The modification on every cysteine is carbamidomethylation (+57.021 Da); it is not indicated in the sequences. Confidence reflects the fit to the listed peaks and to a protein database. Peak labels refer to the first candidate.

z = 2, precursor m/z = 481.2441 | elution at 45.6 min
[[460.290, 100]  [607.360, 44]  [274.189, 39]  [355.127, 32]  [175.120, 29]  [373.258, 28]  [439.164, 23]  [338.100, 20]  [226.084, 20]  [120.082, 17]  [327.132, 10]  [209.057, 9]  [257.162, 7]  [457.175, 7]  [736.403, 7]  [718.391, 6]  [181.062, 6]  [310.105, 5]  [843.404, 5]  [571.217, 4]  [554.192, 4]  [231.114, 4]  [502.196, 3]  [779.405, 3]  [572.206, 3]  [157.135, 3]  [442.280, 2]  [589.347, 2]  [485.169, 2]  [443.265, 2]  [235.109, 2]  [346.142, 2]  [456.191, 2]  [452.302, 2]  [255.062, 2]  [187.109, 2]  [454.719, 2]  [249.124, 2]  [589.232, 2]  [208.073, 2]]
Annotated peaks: 175.120 = y1 +R; 274.189 = y2 +V; 373.258 = y3 +V; 460.290 = y4 +S; 607.360 = y5 +F; 736.403 = y6 +E; 226.084 = b2 +[Gln->pyro-Glu]-QN; 355.127 = b3 +E; 502.196 = b4 +F; 589.232 = b5 +S; 257.162 = y2-NH3; 442.280 = y4-H2O; 443.265 = y4-NH3; 589.347 = y5-H2O; 718.391 = y6-H2O; 208.073 = b2-H2O; 209.057 = b2-NH3; 338.100 = b3-NH3; 485.169 = b4-NH3; 571.217 = b5-H2O; 572.206 = b5-NH3; 327.132 = a3; 187.109 = int. SV; 235.109 = int. FS; 120.082 = immonium F
Call: [Gln->pyro-Glu]-QNEFSVVR
Estimated confidence: confident, 99%
Mods: cyclisation to pyroglutamate on the N-terminus | Molecular formula: C42H64N12O14 | Error: +7.4 ppm | Bonds covered: 6 of 7 | Measured neutral mass: 960.474 Da

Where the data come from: The sample was prepared from Homo sapiens. Digestion enzyme: trypsin. Precursors were fragmented using HCD.